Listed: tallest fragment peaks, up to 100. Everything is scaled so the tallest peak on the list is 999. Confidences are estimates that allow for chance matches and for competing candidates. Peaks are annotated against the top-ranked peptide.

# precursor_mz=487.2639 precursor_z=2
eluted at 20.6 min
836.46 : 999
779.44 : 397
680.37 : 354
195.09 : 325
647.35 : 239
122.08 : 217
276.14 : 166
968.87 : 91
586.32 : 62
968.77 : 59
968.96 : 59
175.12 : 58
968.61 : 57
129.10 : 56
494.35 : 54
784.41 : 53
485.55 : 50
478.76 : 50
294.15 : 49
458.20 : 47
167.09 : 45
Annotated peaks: {"175.12": "y1", "680.37": "y6", "779.44": "y7", "836.46": "y8", "195.09": "b2", "294.15": "b3", "276.14": "b3-H2O", "167.09": "a2"}
Call: HGVGSITFR
Estimated probability: 99%
Mods: none | Precursor error: -0.9 ppm | Explained intensity: 69% | Backbone bonds with an ion: 4 of 8 | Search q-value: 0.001 | Protein match: Phosphatidylinositol-4-phosphate 5-kinase (SS50377_16438, V6LH13) | Measured neutral mass: 972.513 Da

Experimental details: Source species: Spironucleus salmonicida. Digestion enzyme: trypsin. The measurements were made on Orbitrap Fusion Lumos.